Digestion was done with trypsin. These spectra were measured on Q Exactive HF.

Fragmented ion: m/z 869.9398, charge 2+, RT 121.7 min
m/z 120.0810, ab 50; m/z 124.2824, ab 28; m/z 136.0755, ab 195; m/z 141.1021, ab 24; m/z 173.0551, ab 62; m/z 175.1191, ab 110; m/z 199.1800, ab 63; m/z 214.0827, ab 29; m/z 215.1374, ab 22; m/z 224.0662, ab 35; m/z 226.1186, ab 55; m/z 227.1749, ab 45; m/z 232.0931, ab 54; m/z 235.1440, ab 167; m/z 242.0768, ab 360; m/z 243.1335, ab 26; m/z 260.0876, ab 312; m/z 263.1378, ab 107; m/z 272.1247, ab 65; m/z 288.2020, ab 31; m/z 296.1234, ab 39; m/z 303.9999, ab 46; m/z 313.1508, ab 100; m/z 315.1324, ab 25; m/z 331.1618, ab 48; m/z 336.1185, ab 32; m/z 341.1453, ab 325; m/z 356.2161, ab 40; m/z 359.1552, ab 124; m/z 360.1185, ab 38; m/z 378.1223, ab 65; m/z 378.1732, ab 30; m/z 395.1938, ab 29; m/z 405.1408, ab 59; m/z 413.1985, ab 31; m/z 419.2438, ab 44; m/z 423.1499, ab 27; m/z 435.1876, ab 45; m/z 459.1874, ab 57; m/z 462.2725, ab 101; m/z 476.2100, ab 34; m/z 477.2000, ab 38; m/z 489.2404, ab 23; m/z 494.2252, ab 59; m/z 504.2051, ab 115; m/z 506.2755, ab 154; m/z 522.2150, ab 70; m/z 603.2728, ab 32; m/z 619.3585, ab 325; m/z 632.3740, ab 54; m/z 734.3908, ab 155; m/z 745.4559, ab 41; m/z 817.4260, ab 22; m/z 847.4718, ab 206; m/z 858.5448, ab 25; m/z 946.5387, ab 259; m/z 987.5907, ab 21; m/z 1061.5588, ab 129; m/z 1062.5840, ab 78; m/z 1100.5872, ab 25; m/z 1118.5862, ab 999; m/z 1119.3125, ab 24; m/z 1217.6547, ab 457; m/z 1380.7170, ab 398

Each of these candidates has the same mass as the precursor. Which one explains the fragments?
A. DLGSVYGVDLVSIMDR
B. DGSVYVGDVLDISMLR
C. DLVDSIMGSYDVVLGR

Best fit: B

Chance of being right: 0.99
Peak identities:
y10 1118.5862
y11 1217.6547
y12 1380.7170
b3-H2O 242.0768
y5 619.3585
b4-H2O 341.1453
b3 260.0876
y8 946.5387
y7 847.4718
imm Y 136.0755
internal-VY-CO 235.1440
y6 734.3908
y4 506.2755
y9 1061.5588
b4 359.1552
b5-H2O 504.2051
y1 175.1191
internal-VY 263.1378
b5 522.2150
internal-VGD 272.1247
b2 173.0551
a5 494.2252
a3 232.0931
a4 331.1618
internal-YVGD 435.1876
y3 419.2438
b6-H2O 603.2728
y2 288.2020
y10-H2O 1100.5872